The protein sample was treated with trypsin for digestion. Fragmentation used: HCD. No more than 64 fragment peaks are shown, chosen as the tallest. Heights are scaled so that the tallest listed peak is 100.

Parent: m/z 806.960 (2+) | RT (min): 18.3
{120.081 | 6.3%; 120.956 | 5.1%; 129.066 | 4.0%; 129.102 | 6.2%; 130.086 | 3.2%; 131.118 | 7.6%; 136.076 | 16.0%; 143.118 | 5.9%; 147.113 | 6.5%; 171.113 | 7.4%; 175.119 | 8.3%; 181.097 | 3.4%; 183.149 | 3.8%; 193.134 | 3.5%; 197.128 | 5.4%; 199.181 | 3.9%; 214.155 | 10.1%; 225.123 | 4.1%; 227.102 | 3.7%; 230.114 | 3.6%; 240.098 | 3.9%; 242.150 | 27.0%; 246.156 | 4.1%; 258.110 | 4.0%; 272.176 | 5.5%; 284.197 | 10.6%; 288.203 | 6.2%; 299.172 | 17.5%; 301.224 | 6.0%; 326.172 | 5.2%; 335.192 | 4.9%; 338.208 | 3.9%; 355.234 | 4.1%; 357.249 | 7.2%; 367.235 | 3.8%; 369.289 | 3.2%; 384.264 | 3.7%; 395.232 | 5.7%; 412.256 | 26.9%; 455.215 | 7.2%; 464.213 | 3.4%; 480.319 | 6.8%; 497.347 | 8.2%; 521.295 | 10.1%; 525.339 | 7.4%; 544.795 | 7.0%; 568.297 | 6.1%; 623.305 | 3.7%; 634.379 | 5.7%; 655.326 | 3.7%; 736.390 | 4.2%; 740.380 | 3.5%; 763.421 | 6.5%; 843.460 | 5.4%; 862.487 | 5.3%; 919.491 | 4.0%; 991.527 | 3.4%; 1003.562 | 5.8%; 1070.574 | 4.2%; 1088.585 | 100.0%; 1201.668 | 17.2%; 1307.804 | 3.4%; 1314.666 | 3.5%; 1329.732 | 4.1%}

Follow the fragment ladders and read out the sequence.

Charge 2+ and m/z 806.960 put the neutral mass of the precursor at 1611.905 Da.

y series, C-terminal end first, starting from the mass of water plus a proton (19.018):
y1 147.113: +128.095 = K
y3 335.192: +188.079 = maybe G + M, or S + T; order not shown
y5 521.295: +186.103 = maybe S + V; order not shown
y6 634.379: +113.084 = L/I
y7 763.421: +129.042 = E
y8 862.487: +99.066 = V
y9 991.527: +129.040 = E
y10 1088.585: +97.058 = P
y11 1201.668: +113.083 = L/I
y12 1329.732: +128.064 = Q
From the final y ion to the whole peptide (MH+): 283.18 = a gap that this step does not resolve

b series, read from the N-terminus, beginning at a proton (1.007):
b2 171.113: +170.106 = maybe A + V, or G + L/I; order not shown
b3 284.197: +113.084 = L/I
b4 412.256: +128.059 = Q
b5 525.339: +113.083 = L/I

That gives [gap 170.106]LQLPEVEL[gap 186.103][gap 188.079]K; these steps do not settle the rest. L stands for leucine or isoleucine, which have the same mass.

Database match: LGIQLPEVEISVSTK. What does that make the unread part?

The gap of 170.106 is LG, calculated 170.106.
The gap of 186.103 is SV, calculated 186.100.
The gap of 188.079 is ST, calculated 188.080.
Peptide mass: 1611.908 Da (calculated).

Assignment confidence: 99%
Ion assignments:
| m/z | ion |
|---|---|
| 147.113 | y1 +K |
| 335.192 | y3 +ST |
| 521.295 | y5 +SV |
| 634.379 | y6 +I |
| 763.421 | y7 +E |
| 862.487 | y8 +V |
| 991.527 | y9 +E |
| 1088.585 | y10 +P |
| 544.795 | y10 2+ |
| 1201.668 | y11 +L |
| 1329.732 | y12 +Q |
| 171.113 | b2 +LG |
| 284.197 | b3 +I |
| 412.256 | b4 +Q |
| 525.339 | b5 +L |
| 129.102 | y1-H2O |
| 130.086 | y1-NH3 |
| 1070.574 | y10-H2O |
| 395.232 | b4-NH3 |
| 143.118 | a2 |
| 384.264 | a4 |
| 497.347 | a5 |
| 214.155 | internal IQ-CO |
| 227.102 | internal PE |
| 242.150 | internal IQ |
| 299.172 | internal GIQ |
| 326.172 | internal PEV |
| 355.234 | internal IQL |
| 455.215 | internal PEVE |
| 568.297 | internal PEVEI |
| 655.326 | internal PEVEIS |